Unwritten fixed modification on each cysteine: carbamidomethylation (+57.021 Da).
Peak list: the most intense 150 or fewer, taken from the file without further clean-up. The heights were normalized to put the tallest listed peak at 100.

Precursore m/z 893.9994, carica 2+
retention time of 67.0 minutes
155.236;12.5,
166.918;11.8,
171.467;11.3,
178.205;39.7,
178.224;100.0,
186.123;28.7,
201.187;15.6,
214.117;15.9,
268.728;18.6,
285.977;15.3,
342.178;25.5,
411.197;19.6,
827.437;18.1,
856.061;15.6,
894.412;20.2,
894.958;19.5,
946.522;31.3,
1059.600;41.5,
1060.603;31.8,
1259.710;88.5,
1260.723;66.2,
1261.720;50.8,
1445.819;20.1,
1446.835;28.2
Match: NVQSVSIIDTELK(gg)VK (likely, 80%); or NVQSVSIIDTELKVK(gg) (unlikely, 10%)
Source protein: Pachytene checkpoint protein 2 homolog (TRIP13, Q15645) | Precursor neutral mass: 1785.984 Da
Fragment ions for the leading candidate: 1259.71 [y10], 1260.72 [y10 M+1], 1261.72 [y10 M+2], 1059.60 [y8], 1060.60 [y8 M+1], 946.52 [y7], 186.12 [a2], 342.18 [b3], 1445.82 [y12], 411.20 [b4-H2O], 214.12 [b2]

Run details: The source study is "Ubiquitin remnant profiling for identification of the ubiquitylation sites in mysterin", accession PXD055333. The biological material was derived from Homo sapiens. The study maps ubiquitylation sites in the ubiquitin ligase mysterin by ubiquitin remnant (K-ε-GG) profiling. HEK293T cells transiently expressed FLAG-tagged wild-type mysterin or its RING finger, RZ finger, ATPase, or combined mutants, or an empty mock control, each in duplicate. Experimental condition: strain: HEK293T; material: cells; genotype: mysterin wild type overexpression; extract: K-ε-GG ubiquitin remnant peptide enrichment. Digestion protease: trypsin. Instrument used: Orbitrap Fusion Lumos. Fragmentation used: HCD.